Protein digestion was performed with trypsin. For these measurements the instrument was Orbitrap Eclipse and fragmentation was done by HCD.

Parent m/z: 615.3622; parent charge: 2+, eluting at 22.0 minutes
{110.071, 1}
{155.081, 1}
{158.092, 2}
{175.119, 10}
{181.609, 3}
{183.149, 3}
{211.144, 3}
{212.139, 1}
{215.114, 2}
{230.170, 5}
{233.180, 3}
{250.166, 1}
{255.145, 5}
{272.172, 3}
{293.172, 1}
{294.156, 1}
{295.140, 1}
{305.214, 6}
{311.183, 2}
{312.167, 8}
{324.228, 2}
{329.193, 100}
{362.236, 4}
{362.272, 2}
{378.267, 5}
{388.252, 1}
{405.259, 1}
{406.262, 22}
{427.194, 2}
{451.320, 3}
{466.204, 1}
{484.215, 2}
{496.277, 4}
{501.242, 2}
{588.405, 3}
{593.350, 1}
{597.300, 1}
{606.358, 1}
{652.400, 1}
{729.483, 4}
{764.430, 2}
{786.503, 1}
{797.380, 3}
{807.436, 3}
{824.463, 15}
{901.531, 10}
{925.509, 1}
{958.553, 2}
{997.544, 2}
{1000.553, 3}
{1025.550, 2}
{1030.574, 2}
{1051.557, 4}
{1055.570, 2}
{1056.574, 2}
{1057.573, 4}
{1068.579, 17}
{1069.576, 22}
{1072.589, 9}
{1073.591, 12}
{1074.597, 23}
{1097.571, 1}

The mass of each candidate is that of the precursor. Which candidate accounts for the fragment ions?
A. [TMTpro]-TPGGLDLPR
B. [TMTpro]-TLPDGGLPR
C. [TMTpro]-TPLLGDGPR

C - [TMTpro]-TPLLGDGPR. Matched b and y fragment ions: 5 for A, 5 for B and 10 for C.

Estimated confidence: confident
Annotation: 155.081 int. GP, 158.092 y1-NH3, 175.119 y1, 183.149 int. PL-CO, 211.144 int. PL, 255.145 y2-NH3, 272.172 y2, 305.214 tag ion, 311.183 y3-H2O, 312.167 y3-NH3, 324.228 int. PLL, 329.193 y3, 378.267 a1, 406.262 b1, 427.194 y4-NH3, 484.215 y5-NH3, 496.277 int. PLLGD, 501.242 y5, 588.405 a3, 597.300 y6-NH3, 606.358 parent-H2O++, 729.483 b4, 786.503 b5, 807.436 y8-NH3, 824.463 y8, 901.531 b6, 958.553 b7